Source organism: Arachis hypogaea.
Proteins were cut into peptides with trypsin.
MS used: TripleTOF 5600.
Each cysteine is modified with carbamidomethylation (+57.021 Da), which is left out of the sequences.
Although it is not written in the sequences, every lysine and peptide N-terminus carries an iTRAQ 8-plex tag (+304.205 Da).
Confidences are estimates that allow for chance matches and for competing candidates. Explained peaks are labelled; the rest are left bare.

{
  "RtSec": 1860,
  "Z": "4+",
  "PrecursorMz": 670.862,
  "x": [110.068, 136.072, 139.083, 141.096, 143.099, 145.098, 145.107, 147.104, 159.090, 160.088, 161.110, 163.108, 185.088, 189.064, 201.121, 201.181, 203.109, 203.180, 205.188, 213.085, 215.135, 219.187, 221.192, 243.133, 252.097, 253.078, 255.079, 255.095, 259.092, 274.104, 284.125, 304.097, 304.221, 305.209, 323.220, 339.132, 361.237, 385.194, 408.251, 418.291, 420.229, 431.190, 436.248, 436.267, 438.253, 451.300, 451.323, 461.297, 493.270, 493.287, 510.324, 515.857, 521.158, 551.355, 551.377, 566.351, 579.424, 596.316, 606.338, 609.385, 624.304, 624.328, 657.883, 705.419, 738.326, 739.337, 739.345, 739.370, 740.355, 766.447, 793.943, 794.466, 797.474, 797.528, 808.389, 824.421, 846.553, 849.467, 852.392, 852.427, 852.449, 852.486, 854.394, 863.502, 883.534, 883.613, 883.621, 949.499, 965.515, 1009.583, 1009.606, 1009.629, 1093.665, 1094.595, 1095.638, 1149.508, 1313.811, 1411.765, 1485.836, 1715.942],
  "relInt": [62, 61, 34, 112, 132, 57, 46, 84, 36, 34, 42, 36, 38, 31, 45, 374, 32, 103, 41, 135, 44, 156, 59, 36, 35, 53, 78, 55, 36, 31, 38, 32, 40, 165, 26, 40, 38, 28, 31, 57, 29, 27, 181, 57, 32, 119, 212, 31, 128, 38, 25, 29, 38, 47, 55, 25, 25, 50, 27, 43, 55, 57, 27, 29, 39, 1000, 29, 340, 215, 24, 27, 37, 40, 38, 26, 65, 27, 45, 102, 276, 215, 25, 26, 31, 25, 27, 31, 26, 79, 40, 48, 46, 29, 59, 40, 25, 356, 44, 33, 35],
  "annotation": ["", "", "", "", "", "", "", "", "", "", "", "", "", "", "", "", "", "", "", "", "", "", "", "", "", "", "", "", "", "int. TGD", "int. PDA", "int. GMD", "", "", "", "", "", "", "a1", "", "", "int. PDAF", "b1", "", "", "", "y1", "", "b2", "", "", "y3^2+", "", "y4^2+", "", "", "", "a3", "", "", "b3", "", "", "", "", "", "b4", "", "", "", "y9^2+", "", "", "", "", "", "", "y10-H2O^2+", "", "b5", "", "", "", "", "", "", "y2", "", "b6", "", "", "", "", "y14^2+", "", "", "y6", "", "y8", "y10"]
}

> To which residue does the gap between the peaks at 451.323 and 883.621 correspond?
Gap 432.298: lysine (K) with an iTRAQ 8-plex tag, residue mass 432.300.

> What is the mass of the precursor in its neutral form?
Result 2679.419 Da; calc: (m/z − 1.00728) × 4.

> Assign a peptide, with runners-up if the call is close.
MGMDIIETGDPDAFKK [99%]

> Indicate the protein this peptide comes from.
Protein MEMO1 (Ahy_A08g040935, A0A444XX95), residues 215 to 230.